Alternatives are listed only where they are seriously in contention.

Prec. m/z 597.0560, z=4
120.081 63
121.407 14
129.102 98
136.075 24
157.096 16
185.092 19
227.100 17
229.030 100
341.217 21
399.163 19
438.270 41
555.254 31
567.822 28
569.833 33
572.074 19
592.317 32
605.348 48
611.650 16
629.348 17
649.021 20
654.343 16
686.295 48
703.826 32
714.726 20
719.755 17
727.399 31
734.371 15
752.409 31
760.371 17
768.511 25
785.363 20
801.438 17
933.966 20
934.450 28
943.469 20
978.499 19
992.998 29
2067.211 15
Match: KRVIISAPSADAPM[Oxidation]FVMGVNHE
P(correct): 0.90
Modifications: oxidation on M14; Chemical formula: C104H169N29O31S2; Monoisotopic mass: 2384.1981 Da; Precursor mass error: -1.3 ppm; Bonds covered: 8 of 21; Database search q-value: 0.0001; From protein: Glyceraldehyde-3-phosphate dehydrogenase (GAPDH, P04406); Residues: 117-138; Protein's organism: Homo sapiens
Peak assignments: 120.081: immonium F, 399.163: y3, 555.254: y5, 569.833: b11 2+, 605.348: b12 2+, 686.295: y6, 727.399: b14 2+, 768.511: b7, 785.363: y7

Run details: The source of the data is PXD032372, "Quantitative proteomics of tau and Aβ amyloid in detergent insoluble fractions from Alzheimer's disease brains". In terms of species, the sample is from Homo sapiens. The sample: material: frontal cortex; clinical group: Alzheimer's disease. Protein cleavage by Lys-N. Spectra from Orbitrap Eclipse, fragmentation method HCD.